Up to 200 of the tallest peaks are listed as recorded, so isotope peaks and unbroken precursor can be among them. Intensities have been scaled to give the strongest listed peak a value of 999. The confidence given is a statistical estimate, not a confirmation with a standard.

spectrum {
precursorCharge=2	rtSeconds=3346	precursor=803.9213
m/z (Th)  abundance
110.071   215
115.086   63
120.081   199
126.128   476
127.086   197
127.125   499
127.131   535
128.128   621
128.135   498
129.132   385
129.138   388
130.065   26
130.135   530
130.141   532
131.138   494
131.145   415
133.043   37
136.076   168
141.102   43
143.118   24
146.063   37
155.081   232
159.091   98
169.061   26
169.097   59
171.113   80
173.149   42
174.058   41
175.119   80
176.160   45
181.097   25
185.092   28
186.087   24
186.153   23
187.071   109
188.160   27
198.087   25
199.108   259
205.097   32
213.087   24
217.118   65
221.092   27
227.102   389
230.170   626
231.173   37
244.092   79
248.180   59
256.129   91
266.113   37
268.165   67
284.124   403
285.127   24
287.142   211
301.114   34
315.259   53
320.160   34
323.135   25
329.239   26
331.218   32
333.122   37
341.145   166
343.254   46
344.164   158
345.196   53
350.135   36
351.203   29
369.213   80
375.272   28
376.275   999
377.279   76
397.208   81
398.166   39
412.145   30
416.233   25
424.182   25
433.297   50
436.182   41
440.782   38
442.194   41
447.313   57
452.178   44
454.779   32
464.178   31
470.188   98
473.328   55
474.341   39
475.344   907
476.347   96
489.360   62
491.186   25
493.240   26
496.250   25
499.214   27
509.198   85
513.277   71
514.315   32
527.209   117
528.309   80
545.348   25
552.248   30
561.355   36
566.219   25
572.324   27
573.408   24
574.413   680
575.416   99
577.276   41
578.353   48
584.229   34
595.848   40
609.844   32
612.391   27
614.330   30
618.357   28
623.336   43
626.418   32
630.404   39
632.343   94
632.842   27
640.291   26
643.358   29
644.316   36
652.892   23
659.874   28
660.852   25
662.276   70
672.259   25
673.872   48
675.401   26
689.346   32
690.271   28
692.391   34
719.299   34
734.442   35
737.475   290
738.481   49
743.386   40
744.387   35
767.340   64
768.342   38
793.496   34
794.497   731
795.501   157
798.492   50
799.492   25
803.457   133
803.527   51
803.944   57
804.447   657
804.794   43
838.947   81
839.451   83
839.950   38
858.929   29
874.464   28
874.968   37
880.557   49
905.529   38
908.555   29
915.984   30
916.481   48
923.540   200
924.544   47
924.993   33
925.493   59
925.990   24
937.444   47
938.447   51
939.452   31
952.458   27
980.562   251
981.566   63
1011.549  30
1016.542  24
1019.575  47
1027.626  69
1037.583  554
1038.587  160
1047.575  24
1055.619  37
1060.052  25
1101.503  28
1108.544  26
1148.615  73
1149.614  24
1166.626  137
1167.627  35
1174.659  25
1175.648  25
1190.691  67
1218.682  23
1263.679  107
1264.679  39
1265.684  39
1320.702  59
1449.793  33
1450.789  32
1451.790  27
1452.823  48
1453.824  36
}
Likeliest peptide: (ac)-MLGPEGGEGYVVK(tmt)
Conf.: 99%
Molecular formula: C69[13C]4H116N15[15N]O22S
Calculated mass: 1605.8275 Da
Error: +0.3 ppm
Bonds covered: 12 of 12
Matched peaks: 126.13 (reporter ion) | 127.09 (internal GP-CO) | 127.13 (reporter ion) | 127.13 (reporter ion) | 128.13 (reporter ion) | 128.14 (reporter ion) | 129.13 (reporter ion) | 129.14 (reporter ion) | 130.14 (reporter ion) | 130.14 (reporter ion) | 131.14 (reporter ion) | 131.15 (reporter ion) | 136.08 (immonium Y) | 143.12 (internal LG-CO) | 146.06 (a_1) | 155.08 (internal GP) | 169.06 (internal EG-H2O) | 171.11 (internal LG) | 174.06 (b_1) | 187.07 (internal EG) | 199.11 (internal PE-CO) | 221.09 (internal GY) | 227.10 (internal PE) | 230.17 (intact tag) | 231.17 (intact tag M+1) | 244.09 (internal EGG) | 266.11 (internal GPE-H2O) | 268.17 (internal LGP) | 284.12 (internal GPE) | 285.13 (internal GPE M+1) | 287.14 (b_2) | 301.11 (internal GGEG) | 320.16 (internal GYV) | 341.15 (internal GPEG) | 344.16 (b_3) | 350.14 (internal EGY) | 376.28 (y_1) | 377.28 (y_1 M+1) | 397.21 (internal LGPE) | 470.19 (internal PEGGE) | 475.34 (y_2) | 476.35 (y_2 M+1) | 527.21 (internal PEGGEG) | 552.25 (b_5-H2O) | 574.41 (y_3) | 575.42 (y_3 M+1) | 623.34 (y_10-H2O++) | 632.34 (y_10++) | 632.84 (y_10++ M+1) | 660.85 (y_11++) | 737.48 (y_4) | 738.48 (y_4 M+1) | 794.50 (y_5) | 795.50 (y_5 M+1) | 905.53 (y_6-H2O) | 923.54 (y_6) | 924.54 (y_6 M+1) | 980.56 (y_7) | 981.57 (y_7 M+1) | 1019.58 (y_8-H2O) | 1037.58 (y_8) | 1038.59 (y_8 M+1) | 1148.62 (y_9-H2O) | 1149.61 (y_9-H2O M+1) | 1166.63 (y_9) | 1167.63 (y_9 M+1) | 1263.68 (y_10) | 1264.68 (y_10 M+1) | 1265.68 (y_10 M+2) | 1320.70 (y_11)

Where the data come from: The sample under study is from Mus musculus. The sample: strain: C57BL/6N; sex: male and female mixed in TMT set. Enzymatic digestion was performed using trypsin. The fragmentation method was HCD, and the measurements were made on Orbitrap Exploris 240.